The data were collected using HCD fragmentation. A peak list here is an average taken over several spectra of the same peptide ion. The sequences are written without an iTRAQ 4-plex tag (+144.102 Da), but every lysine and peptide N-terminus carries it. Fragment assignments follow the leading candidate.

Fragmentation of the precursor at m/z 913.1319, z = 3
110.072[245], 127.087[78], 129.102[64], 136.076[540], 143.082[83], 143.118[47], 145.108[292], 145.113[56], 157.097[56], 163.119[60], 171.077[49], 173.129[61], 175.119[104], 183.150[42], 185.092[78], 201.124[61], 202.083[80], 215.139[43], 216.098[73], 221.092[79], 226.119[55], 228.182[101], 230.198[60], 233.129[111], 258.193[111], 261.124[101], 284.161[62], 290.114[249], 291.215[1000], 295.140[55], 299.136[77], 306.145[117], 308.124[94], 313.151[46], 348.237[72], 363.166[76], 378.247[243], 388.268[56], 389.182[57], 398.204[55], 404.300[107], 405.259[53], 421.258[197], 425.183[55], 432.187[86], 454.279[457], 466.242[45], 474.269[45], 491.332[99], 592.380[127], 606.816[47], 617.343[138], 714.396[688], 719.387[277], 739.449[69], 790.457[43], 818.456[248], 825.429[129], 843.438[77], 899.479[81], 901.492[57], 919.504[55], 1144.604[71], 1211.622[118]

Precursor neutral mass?
2736.374 Da. Working: subtract the proton mass 1.00728 from the m/z, then multiply by 3.

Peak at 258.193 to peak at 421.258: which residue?
Peak-to-peak difference 163.065; matches tyrosine (Y), residue mass 163.063.

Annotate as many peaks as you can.
291.215,y1 +K
454.279,y2 +Y
617.343,y3 +Y
714.396,y4 +P
843.438,y5 +E
1144.604,y8 +TSL
258.193,b1 +I
421.258,b2 +Y
719.387,b5 +PSN
818.456,b6 +V
919.504,b7 +T
825.429,y5-H2O
901.492,b7-H2O
230.198,a1
790.457,a6
157.097,PS-CO internal
173.129,VT-CO internal
185.092,PS internal
201.124,VT internal
202.083,SN internal
215.139,IT internal
216.098,TN internal
233.129,YP-CO internal
261.124,YP internal
299.136,PSN internal
398.204,PSNV internal
136.076,imm. Y
145.108,intact tag

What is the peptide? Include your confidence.
IYPSNVTTNSSDGITSLEPYYK
Match confidence: confident

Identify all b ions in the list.
b1, b2, b5, b6 and b7.

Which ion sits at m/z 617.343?
m/z 617.343 is assigned as y3, that is, the last 3 residues (YYK), charge 1+.

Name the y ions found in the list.
y1, y2, y3, y4, y5 and y8.